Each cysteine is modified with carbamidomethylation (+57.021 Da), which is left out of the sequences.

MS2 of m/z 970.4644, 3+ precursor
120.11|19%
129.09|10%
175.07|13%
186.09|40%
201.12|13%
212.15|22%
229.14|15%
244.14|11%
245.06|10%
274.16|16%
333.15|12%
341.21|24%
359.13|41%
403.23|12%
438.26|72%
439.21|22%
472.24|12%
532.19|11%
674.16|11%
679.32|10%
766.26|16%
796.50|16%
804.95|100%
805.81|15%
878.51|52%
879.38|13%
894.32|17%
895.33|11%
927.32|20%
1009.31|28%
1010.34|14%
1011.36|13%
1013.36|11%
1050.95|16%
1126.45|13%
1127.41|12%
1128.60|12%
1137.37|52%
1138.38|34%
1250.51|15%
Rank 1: KYAFSTAEDLIVDENAMDTDELPPPK
P(correct): 0.60
Neutral mass: 2908.371 Da
Marked peaks:
y2 +PK	244.14
y3 +P	341.21
y4 +P	438.26
b9	1013.36
b10 +L	1126.45
y1-H2O	129.09
y8-H2O	878.51
b2-H2O	274.16
immonium F	120.11
y4 13C	439.21
y8-H2O 13C	879.38
b10 13C	1127.41

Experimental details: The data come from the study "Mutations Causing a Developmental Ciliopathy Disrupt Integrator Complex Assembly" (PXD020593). Species listed for the study: Drosophila melanogaster and Homo sapiens. Recorded for this sample: strain: S2. The proteins underwent trypsin digestion. Acquired on Orbitrap Fusion. Fragment masses are of low resolution, good to about 0.5 m/z.